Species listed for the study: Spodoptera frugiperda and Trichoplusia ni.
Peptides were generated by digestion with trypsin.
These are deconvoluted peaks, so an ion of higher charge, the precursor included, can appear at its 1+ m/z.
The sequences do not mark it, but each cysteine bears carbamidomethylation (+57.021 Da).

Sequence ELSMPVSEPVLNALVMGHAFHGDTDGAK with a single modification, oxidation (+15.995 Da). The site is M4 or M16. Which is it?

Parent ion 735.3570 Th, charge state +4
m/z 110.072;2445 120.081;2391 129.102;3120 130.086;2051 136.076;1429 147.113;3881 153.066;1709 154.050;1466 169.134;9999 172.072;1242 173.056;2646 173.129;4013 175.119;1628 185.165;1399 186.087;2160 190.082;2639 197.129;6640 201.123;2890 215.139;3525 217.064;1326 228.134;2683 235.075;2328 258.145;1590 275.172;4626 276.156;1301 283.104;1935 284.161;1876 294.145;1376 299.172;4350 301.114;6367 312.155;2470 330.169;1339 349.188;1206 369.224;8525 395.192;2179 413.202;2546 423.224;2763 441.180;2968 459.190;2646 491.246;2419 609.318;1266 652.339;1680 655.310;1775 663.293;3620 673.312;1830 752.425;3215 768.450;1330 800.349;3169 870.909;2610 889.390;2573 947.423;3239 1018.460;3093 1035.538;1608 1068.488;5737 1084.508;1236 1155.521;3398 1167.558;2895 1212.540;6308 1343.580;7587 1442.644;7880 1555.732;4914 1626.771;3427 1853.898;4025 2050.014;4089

Looking at y13 at 1343.580, y14 at 1442.644 and y15 at 1555.732, the match is with M4, not with M16. The modification resides on M4; written in full, ELSM[+15.9949]PVSEPVLNALVMGHAFHGDTDGAK.

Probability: 99%
Peaks accounted for: {"immonium H": 110.07, "immonium F": 120.08, "y1-H2O": 129.10, "y1-NH3": 130.09, "y1": 147.11, "int. PV-CO": 169.13, "int. GD": 173.06, "int. NA": 186.09, "int. PV": 197.13, "y2-NH3": 201.12, "a2": 215.14, "int. SM[+15.9949]-H2O": 217.06, "int. LN": 228.13, "int. SM[+15.9949]": 235.08, "y3-NH3": 258.15, "y3": 275.17, "int. PVS": 284.16, "int. LNA": 299.17, "b3-H2O": 312.16, "b3": 330.17, "b4-CH4SO": 413.20, "b4-H2O": 459.19, "y5": 491.25, "b6-H2O": 655.31, "y7": 663.29, "y8": 800.35, "y17++": 870.91, "b8": 889.39, "y9": 947.42, "y10": 1018.46, "y11": 1155.52, "y12": 1212.54, "y13": 1343.58, "y14": 1442.64, "y15": 1555.73, "y16": 1626.77, "y18": 1853.90, "y20": 2050.01}